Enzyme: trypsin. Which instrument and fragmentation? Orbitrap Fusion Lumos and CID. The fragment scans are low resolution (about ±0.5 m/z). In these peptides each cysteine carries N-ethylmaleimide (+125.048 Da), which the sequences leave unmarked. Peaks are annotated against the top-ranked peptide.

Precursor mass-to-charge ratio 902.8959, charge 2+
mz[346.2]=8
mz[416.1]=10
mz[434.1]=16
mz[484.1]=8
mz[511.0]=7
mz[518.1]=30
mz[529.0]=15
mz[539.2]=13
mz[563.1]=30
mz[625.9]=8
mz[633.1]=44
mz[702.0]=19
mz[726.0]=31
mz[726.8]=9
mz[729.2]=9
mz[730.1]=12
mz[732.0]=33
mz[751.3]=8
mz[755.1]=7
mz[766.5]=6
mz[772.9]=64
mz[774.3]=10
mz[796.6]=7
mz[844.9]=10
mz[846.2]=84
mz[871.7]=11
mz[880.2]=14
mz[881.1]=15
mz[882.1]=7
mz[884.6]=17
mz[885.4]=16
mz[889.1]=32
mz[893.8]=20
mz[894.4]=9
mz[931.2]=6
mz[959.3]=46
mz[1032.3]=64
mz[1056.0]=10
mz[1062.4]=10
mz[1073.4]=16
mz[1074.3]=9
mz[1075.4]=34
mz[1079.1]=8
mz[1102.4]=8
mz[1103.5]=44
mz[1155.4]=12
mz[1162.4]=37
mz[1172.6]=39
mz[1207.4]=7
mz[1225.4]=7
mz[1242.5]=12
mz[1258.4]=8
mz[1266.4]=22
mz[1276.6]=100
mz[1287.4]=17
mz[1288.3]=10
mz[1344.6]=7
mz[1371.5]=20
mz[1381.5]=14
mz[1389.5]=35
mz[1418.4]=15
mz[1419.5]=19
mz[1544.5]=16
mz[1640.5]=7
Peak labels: y_3 +TWK = 434.1 | y_4 +E = 563.1 | y_5 +Y = 726.0 | y_6 +Y = 889.1 | y_7 +W = 1075.4 | y_8 +S = 1162.4 | y_9 +N = 1276.6 | y_10 +I = 1389.5 | b_5 = 529.0 | b_7 +NS = 730.1 | b_9 +WY = 1079.1 | b_10 +Y = 1242.5 | y_9-H2O = 1258.4 | b_5-H2O = 511.0 | b_6-NH3 = 625.9 | b_9-NH3 = 1062.4 | b_10-NH3 = 1225.4 | b_13-H2O = 1640.5 | b_4 or y_3-H2O = 416.1 | b_11 or y_10-H2O = 1371.5 | p-H2O(2+) = 893.8
Candidates:
* DGNEINSWYYETWK (99%)
Modifications: none
Precursor error: +1.8 ppm
Intensity explained: 35%
Precursor neutral mass: 1803.777 Da